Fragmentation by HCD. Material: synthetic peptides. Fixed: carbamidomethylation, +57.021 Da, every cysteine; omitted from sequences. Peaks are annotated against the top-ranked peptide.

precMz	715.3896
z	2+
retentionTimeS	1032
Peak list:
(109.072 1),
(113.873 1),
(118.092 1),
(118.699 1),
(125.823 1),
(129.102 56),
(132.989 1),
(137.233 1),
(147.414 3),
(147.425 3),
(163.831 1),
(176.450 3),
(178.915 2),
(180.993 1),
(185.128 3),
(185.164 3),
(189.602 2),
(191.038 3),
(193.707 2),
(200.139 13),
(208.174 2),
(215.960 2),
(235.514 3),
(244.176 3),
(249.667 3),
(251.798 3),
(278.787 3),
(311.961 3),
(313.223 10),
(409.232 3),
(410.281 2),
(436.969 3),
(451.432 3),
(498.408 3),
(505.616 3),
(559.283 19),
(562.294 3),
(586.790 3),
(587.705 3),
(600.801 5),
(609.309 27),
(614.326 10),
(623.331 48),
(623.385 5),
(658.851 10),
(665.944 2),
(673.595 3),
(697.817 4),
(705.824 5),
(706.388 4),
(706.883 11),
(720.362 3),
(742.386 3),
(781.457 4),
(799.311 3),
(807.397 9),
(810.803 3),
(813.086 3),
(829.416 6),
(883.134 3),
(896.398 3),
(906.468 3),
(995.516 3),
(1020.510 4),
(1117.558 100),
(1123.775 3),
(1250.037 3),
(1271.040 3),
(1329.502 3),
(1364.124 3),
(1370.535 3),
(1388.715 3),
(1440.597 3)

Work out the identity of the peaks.
562.294	y(5)
720.362	y(7) +AS
807.397	y(8) +S
906.468	y(9) +V
1020.510	y(10) +N
1117.558	y(11) +P
559.283	y(11)^2+
623.331	y(12)^2+ +K
658.851	y(13)^2+ +A
185.128	b(2) +IA
313.223	b(3) +K
410.281	b(4) +P
623.385	b(6) +NV
781.457	b(8) +SA
614.326	y(12)-H2O^2+
706.388	p-H2O^2+
706.883	p-NH3^2+
200.139	internal AK

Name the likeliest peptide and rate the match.
1. IAKPNVSASTQASR | very high

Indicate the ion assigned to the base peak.
The ion y(11) gives the peak at m/z 1117.558; it corresponds to the last 11 residues (PNVSASTQASR), charge 1+.